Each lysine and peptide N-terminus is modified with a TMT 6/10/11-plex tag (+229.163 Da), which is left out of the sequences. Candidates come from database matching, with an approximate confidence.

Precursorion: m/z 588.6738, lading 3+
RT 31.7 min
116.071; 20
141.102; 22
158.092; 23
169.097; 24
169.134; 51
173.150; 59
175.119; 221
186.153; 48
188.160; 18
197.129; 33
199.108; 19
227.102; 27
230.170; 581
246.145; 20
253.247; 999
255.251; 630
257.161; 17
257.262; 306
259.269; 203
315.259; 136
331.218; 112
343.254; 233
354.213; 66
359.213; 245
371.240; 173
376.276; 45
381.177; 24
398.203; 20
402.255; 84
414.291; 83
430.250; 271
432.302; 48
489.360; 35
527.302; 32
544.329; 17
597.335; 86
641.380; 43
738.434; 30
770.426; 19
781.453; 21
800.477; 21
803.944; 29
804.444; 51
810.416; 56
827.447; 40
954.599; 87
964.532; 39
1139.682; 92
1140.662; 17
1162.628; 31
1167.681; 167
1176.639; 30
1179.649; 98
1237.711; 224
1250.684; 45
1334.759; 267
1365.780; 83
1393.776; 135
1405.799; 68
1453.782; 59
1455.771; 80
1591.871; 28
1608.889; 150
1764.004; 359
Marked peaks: 175.12 is y1 +R; 371.24 is y3 +PV; 597.34 is y5 +PE; 954.60 is y6 +K; 1140.66 is y8 +GE; 1237.71 is y9 +P; 1334.76 is y10 +P; 1405.80 is y11 +A; 359.21 is b1 +E; 430.25 is b2 +A; 527.30 is b3 +P; 810.42 is b6 +PGE; 1167.68 is b7 +K; 1393.78 is b9 +PE; 158.09 is y1-NH3; 257.16 is y2-NH3; 354.21 is y3-NH3; 331.22 is a1; 402.26 is a2; 1139.68 is a7; 1365.78 is a9; 1764.00 is prec; 381.18 is internal-PPGE; 544.33 is internal-GEK; 641.38 is internal-PGEK; 738.43 is internal-PPGEK; 230.17 is intact tag
Leading candidate: EAPPGEKPEPVR
Confidence in the match: 99%
Other contenders: none close
Monoisotopic mass: 1762.9983 Da | Backbone bonds with an ion: 8 of 11 | Observed mass: 1763.000 Da | Order not shown by the fragments: G5-E6, P8-E9, P10-V11

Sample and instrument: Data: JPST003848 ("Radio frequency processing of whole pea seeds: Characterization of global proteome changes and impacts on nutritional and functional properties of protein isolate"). Sample origin: Lathyrus oleraceus subsp. oleraceus. Sample details: material: seed protein isolate. Proteins were digested with trypsin. Analysis was carried out on Q Exactive.